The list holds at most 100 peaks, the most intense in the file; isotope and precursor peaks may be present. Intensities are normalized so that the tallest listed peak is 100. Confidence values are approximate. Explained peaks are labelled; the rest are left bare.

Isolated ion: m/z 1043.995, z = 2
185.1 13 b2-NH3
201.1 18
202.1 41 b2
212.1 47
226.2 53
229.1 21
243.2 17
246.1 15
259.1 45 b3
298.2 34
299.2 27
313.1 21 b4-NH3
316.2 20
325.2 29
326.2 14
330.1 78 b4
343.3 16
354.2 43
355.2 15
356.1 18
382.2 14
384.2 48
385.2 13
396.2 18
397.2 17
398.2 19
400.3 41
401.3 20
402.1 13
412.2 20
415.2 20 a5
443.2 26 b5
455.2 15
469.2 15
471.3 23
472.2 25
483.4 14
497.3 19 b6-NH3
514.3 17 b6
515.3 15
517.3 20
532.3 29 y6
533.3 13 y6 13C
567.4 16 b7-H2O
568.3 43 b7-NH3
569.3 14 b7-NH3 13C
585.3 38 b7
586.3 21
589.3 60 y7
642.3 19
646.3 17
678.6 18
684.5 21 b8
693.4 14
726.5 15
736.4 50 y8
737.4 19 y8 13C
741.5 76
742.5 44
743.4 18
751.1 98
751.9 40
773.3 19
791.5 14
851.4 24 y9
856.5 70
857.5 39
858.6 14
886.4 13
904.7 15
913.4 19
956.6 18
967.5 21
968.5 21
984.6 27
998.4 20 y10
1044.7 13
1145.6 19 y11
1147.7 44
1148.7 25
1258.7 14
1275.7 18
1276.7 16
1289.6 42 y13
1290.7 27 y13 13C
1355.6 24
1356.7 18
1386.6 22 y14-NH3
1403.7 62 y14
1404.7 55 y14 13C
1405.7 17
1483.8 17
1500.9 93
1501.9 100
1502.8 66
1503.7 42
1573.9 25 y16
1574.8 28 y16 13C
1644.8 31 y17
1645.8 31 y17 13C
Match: NSGAIAAVNGSFFDFGPSGSGK
Estimated probability: 99%
Molecular formula: C92H135N25O31 | Intensity explained: 34% | Cleavages seen: 14 of 21 | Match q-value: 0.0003 | Source protein: Ig-like, group 2 (Ccel_3406, B8I1Q9) | Location: 96-117 | Species: Ruminiclostridium cellulolyticum | Observed mass: 2085.975 Da | Stretches of unproven order: N1-S2, G10-S11, P17-K22

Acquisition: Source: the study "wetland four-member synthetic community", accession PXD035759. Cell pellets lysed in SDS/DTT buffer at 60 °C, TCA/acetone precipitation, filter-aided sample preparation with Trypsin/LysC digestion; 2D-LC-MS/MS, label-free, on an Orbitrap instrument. Conditions of this sample: organism: Ruminiclostridium cellulolyticum + Desulfovibrio vulgaris + Methanospirillum hungatei + Methanosaeta concilii; strain: H10 + Hildenborough + JF-1 + GP6; material: cells (quad-culture cell pellet); medium: modified VM medium with 10 g/L cellulose. The peptides come from proteins digested with trypsin. The peptide ions were fragmented by HCD; the mass spectrometer was LTQ Orbitrap Elite. Fragment m/z values are accurate only to about 0.5.